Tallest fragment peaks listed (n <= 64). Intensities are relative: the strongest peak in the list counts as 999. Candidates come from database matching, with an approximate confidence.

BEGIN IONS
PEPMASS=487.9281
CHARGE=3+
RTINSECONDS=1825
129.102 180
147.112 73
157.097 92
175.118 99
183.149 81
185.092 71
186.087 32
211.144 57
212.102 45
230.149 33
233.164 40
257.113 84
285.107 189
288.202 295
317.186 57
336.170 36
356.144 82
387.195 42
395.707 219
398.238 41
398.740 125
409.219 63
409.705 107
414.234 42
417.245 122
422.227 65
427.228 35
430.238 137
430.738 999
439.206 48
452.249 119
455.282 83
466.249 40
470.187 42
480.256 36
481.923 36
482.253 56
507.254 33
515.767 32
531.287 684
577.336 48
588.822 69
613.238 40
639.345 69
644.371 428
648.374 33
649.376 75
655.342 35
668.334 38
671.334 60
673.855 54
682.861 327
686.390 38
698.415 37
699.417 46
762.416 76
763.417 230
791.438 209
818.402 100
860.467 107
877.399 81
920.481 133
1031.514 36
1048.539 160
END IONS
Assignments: {"175.12": "y1", "288.20": "y2", "417.25": "y3", "531.29": "y4", "644.37": "y5", "791.44": "y6", "920.48": "y7", "1048.54": "y8", "588.82": "y9++", "639.35": "y10++", "682.86": "y11++", "185.09": "b2", "414.23": "b4", "671.33": "b6", "336.17": "b6++", "818.40": "b7", "409.71": "b7++", "466.25": "b8++", "1031.51": "y8-NH3", "515.77": "y8-H2O++", "673.86": "y11-H2O++", "157.10": "a2", "481.92": "p-H2O+++", "482.25": "p-NH3+++", "230.15": "internal-TK"}
What it could be: {"PSTKQEFLNEIR": "99%"}
Intensity explained: 47%
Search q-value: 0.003
Termini: one end was not made by the enzyme

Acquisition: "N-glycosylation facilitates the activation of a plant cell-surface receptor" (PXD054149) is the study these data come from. The sample was taken from Arabidopsis thaliana. The study investigates how N-glycosylation of the plant receptor kinase MIK2 promotes recognition of SCOOP peptides and co-receptor BAK1 binding. MIK2-HA was immunopurified from transgenic Arabidopsis seedlings and its N-glycosylation sites were mapped by LC-MS/MS; a single run is provided. Sample details: material: seedlings, MIK2-HA gel band; genotype: 35S::MIK2-HA overexpression; time: 2 weeks; medium: 1/2 MS plates; extract: anti-HA immunoprecipitation, in-gel trypsin digest. Proteolysis: trypsin. Peptides were fragmented with HCD and the spectra were recorded on Orbitrap Fusion Lumos.